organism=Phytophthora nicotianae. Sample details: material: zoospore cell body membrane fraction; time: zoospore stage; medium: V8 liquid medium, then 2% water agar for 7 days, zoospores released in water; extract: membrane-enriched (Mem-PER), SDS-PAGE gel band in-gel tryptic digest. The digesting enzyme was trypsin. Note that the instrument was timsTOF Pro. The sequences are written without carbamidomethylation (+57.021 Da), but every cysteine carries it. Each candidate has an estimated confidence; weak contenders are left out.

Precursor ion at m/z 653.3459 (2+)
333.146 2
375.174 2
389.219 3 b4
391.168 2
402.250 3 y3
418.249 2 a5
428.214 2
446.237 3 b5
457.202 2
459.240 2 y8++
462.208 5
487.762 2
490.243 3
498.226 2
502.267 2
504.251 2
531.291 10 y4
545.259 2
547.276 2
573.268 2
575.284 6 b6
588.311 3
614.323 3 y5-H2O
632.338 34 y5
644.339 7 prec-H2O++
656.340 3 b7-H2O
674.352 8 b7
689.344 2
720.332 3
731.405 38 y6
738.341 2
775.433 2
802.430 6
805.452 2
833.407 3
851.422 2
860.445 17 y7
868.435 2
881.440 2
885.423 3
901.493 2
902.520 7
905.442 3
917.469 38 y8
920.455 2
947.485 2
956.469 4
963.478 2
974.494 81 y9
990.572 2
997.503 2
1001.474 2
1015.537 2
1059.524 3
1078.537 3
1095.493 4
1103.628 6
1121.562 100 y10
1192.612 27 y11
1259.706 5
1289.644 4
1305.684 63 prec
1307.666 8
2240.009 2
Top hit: LAFGGEVTENIR [99%]
Theoretical neutral mass: 1304.6725 Da; Share of listed intensity explained: 78%; Backbone bonds with an ion: 9 of 11; Neutral mass: 1304.677 Da